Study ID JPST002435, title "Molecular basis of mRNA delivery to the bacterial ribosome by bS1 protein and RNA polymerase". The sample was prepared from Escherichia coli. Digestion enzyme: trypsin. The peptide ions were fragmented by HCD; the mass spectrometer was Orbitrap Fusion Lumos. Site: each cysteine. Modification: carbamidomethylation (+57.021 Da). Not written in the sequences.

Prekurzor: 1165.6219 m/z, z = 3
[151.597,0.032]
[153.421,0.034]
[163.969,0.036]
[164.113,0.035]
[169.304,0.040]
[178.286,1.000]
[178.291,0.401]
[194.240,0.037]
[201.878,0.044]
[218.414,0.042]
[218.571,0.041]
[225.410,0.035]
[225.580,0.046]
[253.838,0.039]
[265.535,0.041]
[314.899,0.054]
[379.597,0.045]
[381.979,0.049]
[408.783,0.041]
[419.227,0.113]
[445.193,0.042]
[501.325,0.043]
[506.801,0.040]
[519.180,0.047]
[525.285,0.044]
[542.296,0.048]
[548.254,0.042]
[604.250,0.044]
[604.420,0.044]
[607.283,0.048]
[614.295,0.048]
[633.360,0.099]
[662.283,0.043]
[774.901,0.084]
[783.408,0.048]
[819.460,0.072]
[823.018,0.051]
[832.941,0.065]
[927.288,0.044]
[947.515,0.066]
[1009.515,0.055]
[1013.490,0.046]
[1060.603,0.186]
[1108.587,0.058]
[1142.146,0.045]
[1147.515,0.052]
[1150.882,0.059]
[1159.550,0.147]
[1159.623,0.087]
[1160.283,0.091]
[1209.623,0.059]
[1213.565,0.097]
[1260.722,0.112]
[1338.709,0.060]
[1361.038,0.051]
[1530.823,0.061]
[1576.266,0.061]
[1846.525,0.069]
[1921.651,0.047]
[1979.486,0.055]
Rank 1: GIMLDHATGIVVGETAVIENDVSILQSVTLGGTGK 90%
PTMs: none
Elemental formula: C151H256N40O52S
Cleavages seen: 10 of 34
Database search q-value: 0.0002
Taxon: Escherichia coli
Residues the ladder does not order: G1-I10, V12-A16, I18-V22, S23-I24, S27-V28, T29-L30, G31-K35
Fragment matches:
1060.603 y11
419.227 y5
1260.722 y13
633.360 y7
1159.623 precursor-H2O+++
819.460 y9
947.515 y10
832.941 b17++
1338.709 b26++
1209.623 b24-NH3++
1108.587 b11
1009.515 b10
783.408 b16++